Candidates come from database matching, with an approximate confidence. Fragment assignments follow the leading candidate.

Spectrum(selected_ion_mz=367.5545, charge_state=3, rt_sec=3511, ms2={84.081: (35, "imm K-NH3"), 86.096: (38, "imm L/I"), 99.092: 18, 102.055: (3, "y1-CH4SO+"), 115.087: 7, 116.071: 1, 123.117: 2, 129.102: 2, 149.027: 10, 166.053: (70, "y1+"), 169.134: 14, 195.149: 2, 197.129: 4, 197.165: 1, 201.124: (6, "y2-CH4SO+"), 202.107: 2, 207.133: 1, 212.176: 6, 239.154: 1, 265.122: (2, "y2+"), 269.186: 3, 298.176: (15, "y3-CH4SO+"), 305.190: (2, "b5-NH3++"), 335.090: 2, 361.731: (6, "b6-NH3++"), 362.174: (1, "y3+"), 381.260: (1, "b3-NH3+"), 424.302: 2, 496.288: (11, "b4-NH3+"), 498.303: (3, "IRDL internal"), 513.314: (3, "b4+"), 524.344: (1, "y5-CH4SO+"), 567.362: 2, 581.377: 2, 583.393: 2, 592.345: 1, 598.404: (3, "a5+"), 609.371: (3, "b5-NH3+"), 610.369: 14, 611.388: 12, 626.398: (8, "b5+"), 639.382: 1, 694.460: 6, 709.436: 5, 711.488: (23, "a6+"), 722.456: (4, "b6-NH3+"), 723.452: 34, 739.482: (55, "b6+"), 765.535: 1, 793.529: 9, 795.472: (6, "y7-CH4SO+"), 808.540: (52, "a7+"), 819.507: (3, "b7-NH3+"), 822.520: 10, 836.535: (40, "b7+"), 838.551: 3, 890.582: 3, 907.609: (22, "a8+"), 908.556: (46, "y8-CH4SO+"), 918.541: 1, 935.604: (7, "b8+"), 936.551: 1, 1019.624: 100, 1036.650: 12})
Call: KIRDLLPVM(ox)
Conf.: 99%
Calculated mass: 1099.6424 Da
Bonds covered: 5 of 8
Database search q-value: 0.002
Protein match: Ubiquitin carboxyl-terminal hydrolase 7 (USP7, Q93009)
Precursor neutral mass: 1099.642 Da
Order not fixed by the main ion series: K1-D4

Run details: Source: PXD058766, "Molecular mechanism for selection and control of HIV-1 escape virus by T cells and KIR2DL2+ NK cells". Species in the dataset: Homo sapiens and Human immunodeficiency virus 1. The sample: strain: CD4.221-C*12:02; material: B lymphoblastoid cells; treatment: HIV-1 NL4-3 PolV472A infection; genotype: virus Pol V472A mutant; time: 3 days post infection; extract: HLA class I peptides (W6/32 immunoprecipitation); fraction: even fraction pool. Keep in mind that nobody digested this sample with a protease before measuring it. Instrument for these spectra: Q Exactive HF.